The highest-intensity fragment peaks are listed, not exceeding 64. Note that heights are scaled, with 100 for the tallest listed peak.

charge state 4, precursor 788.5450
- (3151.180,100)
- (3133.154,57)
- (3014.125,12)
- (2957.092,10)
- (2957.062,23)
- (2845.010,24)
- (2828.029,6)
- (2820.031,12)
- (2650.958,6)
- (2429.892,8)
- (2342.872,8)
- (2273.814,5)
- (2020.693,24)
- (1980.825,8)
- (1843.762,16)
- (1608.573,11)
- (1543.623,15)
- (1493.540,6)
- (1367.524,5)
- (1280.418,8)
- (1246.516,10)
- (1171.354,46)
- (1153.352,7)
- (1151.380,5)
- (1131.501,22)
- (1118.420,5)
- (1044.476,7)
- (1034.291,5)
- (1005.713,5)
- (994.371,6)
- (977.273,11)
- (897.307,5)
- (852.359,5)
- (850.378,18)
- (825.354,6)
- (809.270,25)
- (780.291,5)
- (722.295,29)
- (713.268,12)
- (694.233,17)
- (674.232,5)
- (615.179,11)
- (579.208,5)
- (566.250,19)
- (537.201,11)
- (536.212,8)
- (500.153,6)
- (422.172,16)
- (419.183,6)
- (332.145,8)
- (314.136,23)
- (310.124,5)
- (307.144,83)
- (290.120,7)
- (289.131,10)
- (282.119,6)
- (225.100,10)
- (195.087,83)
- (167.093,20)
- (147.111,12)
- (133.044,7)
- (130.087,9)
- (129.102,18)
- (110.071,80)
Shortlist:
1) HGHSC(cam)DDSC(cam)DHGKDC(cam)HDSGHKWNDC(cam)K: very strong
Calculated mass: 3150.1570 Da
Precursor neutral mass: 3150.151 Da
Residues the ladder does not order: S8-D10, G12-K13, C15-H16, G19-H20
Labelled peaks:
- (3151.180,100) precursor
- (3133.154,57) ?
- (3014.125,12) y25
- (2957.092,10) y24
- (2957.062,23) ?
- (2845.010,24) b24
- (2828.029,6) b24-NH3
- (2820.031,12) y23
- (2650.958,6) ?
- (2429.892,8) b21
- (2342.872,8) y19
- (2273.814,5) ?
- (2020.693,24) b17
- (1980.825,8) y16
- (1843.762,16) y15
- (1608.573,11) b14
- (1543.623,15) y12
- (1493.540,6) b13
- (1367.524,5) ?
- (1280.418,8) ?
- (1246.516,10) y10
- (1171.354,46) b10
- (1153.352,7) b10-H2O
- (1151.380,5) b20²⁺
- (1131.501,22) y9
- (1118.420,5) ?
- (1044.476,7) y8
- (1034.291,5) ?
- (1005.713,5) ?
- (994.371,6) ?
- (977.273,11) ?
- (897.307,5) ?
- (852.359,5) ?
- (850.378,18) y6
- (825.354,6) ?
- (809.270,25) b7
- (780.291,5) ?
- (722.295,29) y5
- (713.268,12) ?
- (694.233,17) b6
- (674.232,5) b17³⁺
- (615.179,11) ?
- (579.208,5) b5
- (566.250,19) y9²⁺
- (537.201,11) ?
- (536.212,8) y4
- (500.153,6) ?
- (422.172,16) y3
- (419.183,6) b4
- (332.145,8) b3
- (314.136,23) b3-H2O
- (310.124,5) ?
- (307.144,83) y2
- (290.120,7) y2-NH3
- (289.131,10) y2-H2O
- (282.119,6) int GHS
- (225.100,10) int HS
- (195.087,83) b2
- (167.093,20) a2
- (147.111,12) y1
- (133.044,7) immonium C(cam)
- (130.087,9) y1-NH3
- (129.102,18) y1-H2O
- (110.071,80) immonium H

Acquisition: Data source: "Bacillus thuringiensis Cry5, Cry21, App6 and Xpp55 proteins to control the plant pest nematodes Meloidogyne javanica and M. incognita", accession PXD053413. organism=Bacillus thuringiensis. Enzyme used for proteolysis: trypsin. Acquisition instrument: TripleTOF 6600.